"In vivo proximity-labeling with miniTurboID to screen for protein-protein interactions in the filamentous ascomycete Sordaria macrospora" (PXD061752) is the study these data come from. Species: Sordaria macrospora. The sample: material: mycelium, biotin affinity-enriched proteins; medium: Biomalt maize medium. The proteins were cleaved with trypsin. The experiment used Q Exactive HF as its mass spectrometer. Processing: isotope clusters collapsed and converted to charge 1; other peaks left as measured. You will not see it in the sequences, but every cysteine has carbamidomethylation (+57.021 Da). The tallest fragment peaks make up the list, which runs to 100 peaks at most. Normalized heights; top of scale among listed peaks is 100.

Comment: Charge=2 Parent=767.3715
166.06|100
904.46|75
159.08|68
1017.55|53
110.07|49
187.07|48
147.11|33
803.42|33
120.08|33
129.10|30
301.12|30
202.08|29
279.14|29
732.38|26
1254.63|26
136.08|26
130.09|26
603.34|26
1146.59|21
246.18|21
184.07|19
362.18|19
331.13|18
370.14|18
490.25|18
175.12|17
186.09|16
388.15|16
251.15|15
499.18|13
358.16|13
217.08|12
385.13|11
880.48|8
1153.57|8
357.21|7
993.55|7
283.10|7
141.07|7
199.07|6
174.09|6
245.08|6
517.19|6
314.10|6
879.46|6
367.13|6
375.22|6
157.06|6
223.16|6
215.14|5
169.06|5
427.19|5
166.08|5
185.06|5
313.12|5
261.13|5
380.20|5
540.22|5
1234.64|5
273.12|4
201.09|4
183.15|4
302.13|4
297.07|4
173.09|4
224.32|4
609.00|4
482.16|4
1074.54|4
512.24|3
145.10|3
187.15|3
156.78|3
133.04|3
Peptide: DANSELTAELDEVK
ID confidence: strong
Calculated mass: 1532.7206 Da; Backbone bonds with an ion: 12 of 13; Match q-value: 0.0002; Species: Sordaria macrospora; Observed mass: 1532.728 Da
Explained peaks:
129.10,y1-H2O
130.09,y1-NH3
145.10,internal-TA-CO
147.11,y1
159.08,a2
169.06,b2-H2O
173.09,internal-TA
174.09,internal-NS-CO
184.07,internal-NS-H2O
186.09,internal-AN
187.07,b2
187.15,internal-LT-CO
199.07,internal-SE-H2O
201.09,internal-AE
202.08,internal-NS
215.14,internal-LT
217.08,internal-SE
245.08,internal-DE
246.18,y2
273.12,a3
283.10,b3-H2O
301.12,b3
302.13,internal-TAE
313.12,internal-NSE-H2O
331.13,internal-NSE
357.21,y3-H2O
358.16,internal-ELD
370.14,b4-H2O
375.22,y3
388.15,b4
490.25,y4
499.18,b5-H2O
517.19,b5
603.34,y5
732.38,y6
803.42,y7
904.46,y8
1017.55,y9
1146.59,y10